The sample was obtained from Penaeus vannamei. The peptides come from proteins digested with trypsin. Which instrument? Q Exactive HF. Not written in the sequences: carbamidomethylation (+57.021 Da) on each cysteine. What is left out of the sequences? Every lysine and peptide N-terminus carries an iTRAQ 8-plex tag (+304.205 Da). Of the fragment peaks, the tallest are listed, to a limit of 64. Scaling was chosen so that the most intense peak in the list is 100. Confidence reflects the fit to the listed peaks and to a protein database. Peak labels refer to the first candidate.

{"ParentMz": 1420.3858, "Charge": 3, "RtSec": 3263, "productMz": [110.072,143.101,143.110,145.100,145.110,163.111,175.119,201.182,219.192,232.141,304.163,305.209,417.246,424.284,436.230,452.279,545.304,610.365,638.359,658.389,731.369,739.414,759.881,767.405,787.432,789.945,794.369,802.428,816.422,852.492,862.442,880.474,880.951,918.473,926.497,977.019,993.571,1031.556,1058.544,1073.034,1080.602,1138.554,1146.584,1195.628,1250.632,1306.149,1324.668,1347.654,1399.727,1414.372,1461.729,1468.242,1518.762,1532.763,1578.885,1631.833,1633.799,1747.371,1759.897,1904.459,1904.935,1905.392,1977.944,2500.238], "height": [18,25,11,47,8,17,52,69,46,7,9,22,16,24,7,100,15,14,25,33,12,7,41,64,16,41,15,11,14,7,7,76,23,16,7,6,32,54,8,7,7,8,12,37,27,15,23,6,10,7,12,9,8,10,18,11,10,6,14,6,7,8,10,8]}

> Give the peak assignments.
y1+ +R	175.119
y2+ +E	304.163
y3+ +L	417.246
y4+ +Q	545.304
y5+ +L	658.389
y6+ +E	787.432
y7+ +M	918.473
y8+ +L	1031.556
y9+ +D	1146.584
y10+ +K	1578.885
y10++	789.945
y13++ +GTD	926.497
y14++ +T	977.019
y15++ +Y	1058.544
y19+	2500.238
y19++	1250.632
y22++ +GIQ	1399.727
y23++ +H	1468.242
y24++ +E	1532.763
y26++ +SD	1633.799
b1+ +F	452.279
b2+ +W	638.359
b3+ +E	767.405
b5+ +II	993.571
b6+ +S	1080.602
b7+ +D	1195.628
b8+ +E	1324.668
b9+ +H	1461.729
b9++	731.369
b10+ +G	1518.762
b10++	759.881
b11+ +I	1631.833
b11++	816.422
b12+ +Q	1759.897
y20-NH3++	1306.149
a1+	424.284
a2+	610.365
a3+	739.414
precursor-H2O+++	1414.372
internal HGIQ	436.230
imm. H	110.072

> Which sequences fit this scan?
FWEIISDEHGIQPTGEYTGTDKDLMELQLER
Certainty: 0.99

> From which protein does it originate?
Tubulin beta chain (C7M84_013384, A0A3R7MS58), residues 20 to 50 (not unique: other genes encoding it, 1).

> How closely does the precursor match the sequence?
With a calculated m/z of 1420.3857, the error comes to 0.0 ppm.

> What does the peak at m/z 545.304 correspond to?
The signal at m/z 545.304 corresponds to y4+, namely the last 4 residues (QLER), charge 1+.